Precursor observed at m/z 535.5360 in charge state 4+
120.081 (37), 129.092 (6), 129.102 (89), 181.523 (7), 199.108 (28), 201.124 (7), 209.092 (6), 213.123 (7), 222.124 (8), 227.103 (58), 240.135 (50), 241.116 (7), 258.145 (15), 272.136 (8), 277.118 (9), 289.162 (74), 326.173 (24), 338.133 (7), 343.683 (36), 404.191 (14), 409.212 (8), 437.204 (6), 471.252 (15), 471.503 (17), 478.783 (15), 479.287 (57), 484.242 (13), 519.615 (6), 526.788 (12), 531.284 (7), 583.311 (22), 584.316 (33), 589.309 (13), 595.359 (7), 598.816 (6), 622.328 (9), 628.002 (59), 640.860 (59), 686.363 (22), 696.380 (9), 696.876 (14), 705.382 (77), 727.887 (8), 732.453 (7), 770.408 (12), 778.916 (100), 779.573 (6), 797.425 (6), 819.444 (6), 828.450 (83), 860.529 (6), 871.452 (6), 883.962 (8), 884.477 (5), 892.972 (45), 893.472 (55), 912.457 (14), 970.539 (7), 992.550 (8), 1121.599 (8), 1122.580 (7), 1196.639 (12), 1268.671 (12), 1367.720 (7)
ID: KEPEVFELVRPEPGKDNR
Reliability: high
Other possibilities: none found
Mods: none
Chemical formula: C94H151N27O30
Theoretical neutral mass: 2138.1120 Da
Error: +1.3 ppm
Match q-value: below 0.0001
From protein: Endonuclease/exonuclease/phosphatase family protein (TGME49_293190, A0A125YFF2)
Residues whose order the peaks leave open: K1-E2, V9-R10, P11-E12, G14-K15, N17-R18
Fragment ions: 778.92 -> y(13)^2, 828.45 -> y(14)^2, 705.38 -> y(12)^2, 289.16 -> y(2), 628.00 -> y(16)^3, 640.86 -> y(11)^2, 227.10 -> internal EP, 893.47 -> y(15)^2 M+1, 240.14 -> b(2)-H2O, 892.97 -> y(15)^2, 120.08 -> Imm-F, 343.68 -> y(6)^2, 584.32 -> y(10)^2, 199.11 -> internal EP-CO, 326.17 -> internal PEV, 686.36 -> y(6), 583.31 -> b(5), 471.50 -> y(16)^4 M+1, 258.15 -> b(2), 471.25 -> y(16)^4, 912.46 -> y(8), 696.88 -> y(12)-H2O^2 M+1, 404.19 -> y(3), 484.24 -> b(4), 589.31 -> y(5), 770.41 -> y(13)-NH3^2, 277.12 -> internal FE, 696.38 -> y(12)-H2O^2, 883.96 -> y(15)-H2O^2, 272.14 -> y(2)-NH3, 531.28 -> precursor-NH3^4, 209.09 -> internal EP-H2O, 819.44 -> y(14)-H2O^2, 519.62 -> y(13)^3

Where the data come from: Source organism: Toxoplasma gondii ME49. Conditions of this sample: strain: ME49; extract: in-gel tryptic digest. Enzyme used for proteolysis: trypsin. Run on Orbitrap Eclipse.